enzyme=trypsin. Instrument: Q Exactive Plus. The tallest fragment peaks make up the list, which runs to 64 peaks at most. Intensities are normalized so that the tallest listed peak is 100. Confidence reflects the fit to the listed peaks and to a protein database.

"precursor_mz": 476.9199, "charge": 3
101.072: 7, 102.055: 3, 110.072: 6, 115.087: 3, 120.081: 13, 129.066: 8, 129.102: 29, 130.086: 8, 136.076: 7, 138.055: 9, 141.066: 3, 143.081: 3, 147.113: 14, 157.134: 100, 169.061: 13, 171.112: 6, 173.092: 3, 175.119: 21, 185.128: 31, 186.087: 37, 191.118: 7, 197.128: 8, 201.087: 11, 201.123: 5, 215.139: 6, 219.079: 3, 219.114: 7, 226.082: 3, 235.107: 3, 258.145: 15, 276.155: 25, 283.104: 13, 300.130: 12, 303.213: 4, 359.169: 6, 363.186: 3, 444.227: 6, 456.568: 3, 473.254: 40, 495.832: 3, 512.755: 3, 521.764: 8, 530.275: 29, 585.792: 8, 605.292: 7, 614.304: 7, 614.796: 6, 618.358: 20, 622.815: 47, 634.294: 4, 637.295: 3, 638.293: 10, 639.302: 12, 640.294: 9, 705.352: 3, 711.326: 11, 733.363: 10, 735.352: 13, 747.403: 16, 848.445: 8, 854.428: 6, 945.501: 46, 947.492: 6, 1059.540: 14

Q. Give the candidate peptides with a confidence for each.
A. ALGQNPTESEVKR
Reliability: confident

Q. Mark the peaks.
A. {"101.072": "immonium Q", "102.055": "immonium E", "157.134": "a2+", "171.112": "int LG", "175.119": "y1+", "185.128": "b2+", "186.087": "int GQ", "300.130": "int GQN", "303.213": "y2+", "473.254": "y8++", "521.764": "y9-NH3++", "530.275": "y9++", "585.792": "y10-NH3++", "614.304": "y11-NH3++", "618.358": "y5+", "622.815": "y11++", "747.403": "y6+", "848.445": "y7+", "945.501": "y8+", "1059.540": "y9+"}

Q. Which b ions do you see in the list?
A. b2.